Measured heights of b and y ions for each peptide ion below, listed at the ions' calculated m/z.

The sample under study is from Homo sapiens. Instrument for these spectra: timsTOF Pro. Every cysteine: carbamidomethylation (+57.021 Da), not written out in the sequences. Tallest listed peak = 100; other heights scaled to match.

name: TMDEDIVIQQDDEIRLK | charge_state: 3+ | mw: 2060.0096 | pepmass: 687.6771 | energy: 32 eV
idx,m/z,norm. int.,label
1,233.095,49,b2
2,260.197,31,y2
3,348.122,39,b3
4,416.298,67,y3
5,477.165,48,b4
6,529.382,10,y4
7,572.801,58,y9(2+)
8,592.192,28,b5
9,629.344,57,y10(2+)
10,658.425,41,y5
11,678.878,52,y11(2+)
12,705.276,67,b6
13,735.420,61,y12(2+)
14,773.452,37,y6
15,792.933,56,y13(2+)
16,804.344,22,b7
17,857.455,24,y14(2+)
18,888.479,36,y7
19,914.968,100,y15(2+)
20,917.428,4,b8
21,980.488,20,y16(2+)
22,1016.537,38,y8
23,1144.596,64,y9
24,1257.680,29,y10

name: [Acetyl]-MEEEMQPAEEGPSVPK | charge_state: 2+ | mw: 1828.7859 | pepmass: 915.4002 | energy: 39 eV
idx,m/z,norm. int.,label
1,244.166,44,y2
2,432.144,39,b3
3,561.186,100,b4
4,584.340,57,y6
5,692.227,43,b5
6,713.383,50,y7
7,820.285,28,b6
8,842.425,13,y8
9,917.338,38,b7
10,1010.515,27,y10
11,1138.574,17,y11
12,1269.614,38,y12
13,1303.482,32,b11
14,1656.742,6,y15

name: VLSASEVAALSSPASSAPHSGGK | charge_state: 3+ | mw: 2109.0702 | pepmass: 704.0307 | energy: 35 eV
idx,m/z,norm. int.,label
1,213.160,45,b2
2,300.192,41,b3
3,348.188,47,y4
4,485.247,66,y5
5,498.249,100,y11(2+)
6,541.765,72,y12(2+)
7,582.299,73,y6
8,587.304,29,b6
9,641.823,39,y14(2+)
10,653.337,61,y7
11,677.341,19,y15(2+)
12,686.372,39,b7
13,712.860,53,y16(2+)
14,740.369,61,y8
15,757.409,77,b8
16,827.401,48,y9
17,828.446,6,b9
18,898.438,74,y10
19,949.466,6,y21(2+)
20,995.490,47,y11
21,1082.522,37,y12
22,1169.555,34,y13
23,1282.639,24,y14
24,1424.713,41,y16

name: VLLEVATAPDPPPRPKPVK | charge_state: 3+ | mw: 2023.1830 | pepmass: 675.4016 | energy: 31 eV
idx,m/z,norm. int.,label
1,326.244,33,b3
2,455.286,30,b4
3,508.324,100,y9(2+)
4,554.355,30,b5
5,614.364,34,y11(2+)
6,625.392,22,b6
7,649.883,32,y12(2+)
8,700.406,54,y13(2+)
9,726.440,21,b7
10,735.925,51,y14(2+)
11,785.459,13,y15(2+)
12,797.477,14,b8
13,821.536,28,y7
14,849.981,31,y16(2+)
15,906.523,37,y17(2+)
16,918.588,5,y8
17,1015.641,4,y9

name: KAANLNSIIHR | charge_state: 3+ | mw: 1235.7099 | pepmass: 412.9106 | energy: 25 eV
idx,m/z,norm. int.,label
1,312.178,82,y2
2,425.262,100,y3
3,498.303,59,b5
4,538.346,82,y4
5,612.346,64,b6
6,625.378,84,y5
7,699.378,78,b7
8,739.421,18,y6
9,966.548,42,y8

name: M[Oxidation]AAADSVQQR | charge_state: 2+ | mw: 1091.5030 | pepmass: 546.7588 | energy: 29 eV
idx,m/z,norm. int.,label
1,219.080,29,b2
2,290.117,56,b3
3,303.178,38,y2
4,361.154,100,b4
5,431.236,66,y3
6,476.181,28,b5
7,530.305,24,y4
8,617.337,78,y5
9,732.363,45,y6
10,803.401,83,y7
11,874.438,49,y8
12,918.399,32,b9
13,945.475,36,y9

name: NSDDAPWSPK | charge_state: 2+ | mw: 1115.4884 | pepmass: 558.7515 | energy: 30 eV
idx,m/z,norm. int.,label
1,244.166,29,y2
2,317.109,24,b3
3,331.198,35,y3
4,432.136,28,b4
5,517.277,41,y4
6,614.330,100,y5
7,685.367,31,y6
8,786.305,23,b7
9,800.394,29,y7
10,915.421,25,y8
11,970.390,17,b9
12,1002.453,46,y9

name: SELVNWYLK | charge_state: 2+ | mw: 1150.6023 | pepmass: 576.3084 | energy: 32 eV
idx,m/z,norm. int.,label
1,217.082,9,b2
2,260.197,23,y2
3,330.166,12,b3
4,423.260,47,y3
5,429.234,16,b4
6,543.277,2,b5
7,609.340,74,y4
8,723.382,100,y5
9,729.357,15,b6
10,822.451,66,y6
11,935.535,49,y7
12,1064.578,7,y8

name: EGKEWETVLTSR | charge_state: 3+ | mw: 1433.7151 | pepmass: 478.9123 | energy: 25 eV
idx,m/z,norm. int.,label
1,363.199,55,y3
2,380.169,55,b6(2+)
3,476.283,100,y4
4,575.351,88,y5
5,676.399,45,y6
6,759.331,8,b6
7,805.441,25,y7
8,959.447,15,b8
9,1120.563,11,y9

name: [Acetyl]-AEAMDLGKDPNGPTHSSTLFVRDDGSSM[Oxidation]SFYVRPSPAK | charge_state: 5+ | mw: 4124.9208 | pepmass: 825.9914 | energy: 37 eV
idx,m/z,norm. int.,label
1,243.098,15,b2
2,314.135,62,b3
3,315.203,59,y3
4,445.175,45,b4
5,459.264,100,y8(2+)
6,499.287,34,y5
7,560.202,50,b5
8,655.389,47,y6
9,754.457,52,y7
10,917.520,42,y8
11,958.452,62,y17(2+)
12,973.430,51,b9
13,1064.589,26,y9
14,1151.621,36,y10
15,1184.525,29,b11
16,1298.656,58,y11

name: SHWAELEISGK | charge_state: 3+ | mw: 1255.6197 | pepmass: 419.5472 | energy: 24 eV
idx,m/z,norm. int.,label
1,404.250,100,y4
2,411.178,54,b3
3,482.215,56,b4
4,533.293,65,y5
5,611.257,65,b5
6,724.341,44,b6

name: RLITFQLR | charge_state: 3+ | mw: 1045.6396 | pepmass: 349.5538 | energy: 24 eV
idx,m/z,norm. int.,label
1,270.192,48,b2
2,288.203,82,y2
3,383.277,92,b3
4,416.262,72,y3
5,484.324,100,b4
6,563.330,60,y4
7,631.393,89,b5
8,664.378,55,y5

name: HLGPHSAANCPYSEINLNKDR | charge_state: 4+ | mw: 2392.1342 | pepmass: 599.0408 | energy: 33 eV
idx,m/z,norm. int.,label
1,251.150,29,b2
2,271.645,30,b5(2+)
3,290.146,34,y2
4,308.172,16,b3
5,315.161,28,b6(2+)
6,323.188,41,y5(2+)
7,350.680,34,b7(2+)
8,386.198,95,b8(2+)
9,418.241,46,y3
10,436.751,27,y7(2+)
11,443.220,65,b9(2+)
12,501.272,20,y8(2+)
13,523.235,28,b10(2+)
14,532.284,100,y4
15,542.283,34,b5
16,544.788,28,y9(2+)
17,626.320,31,y10(2+)
18,629.315,33,b6
19,645.368,66,y5
20,653.293,25,b12(2+)
21,674.846,38,y11(2+)
22,700.353,18,b7
23,754.862,37,y12(2+)
24,759.411,79,y6
25,771.390,33,b8
26,811.883,36,y13(2+)
27,847.402,25,y14(2+)
28,872.495,8,y7
29,882.920,22,y15(2+)
30,885.433,21,b9
31,926.436,31,y16(2+)
32,1001.537,28,y8
33,1045.463,16,b10
34,1088.569,30,y9
35,1251.633,12,y10
36,1305.579,26,b12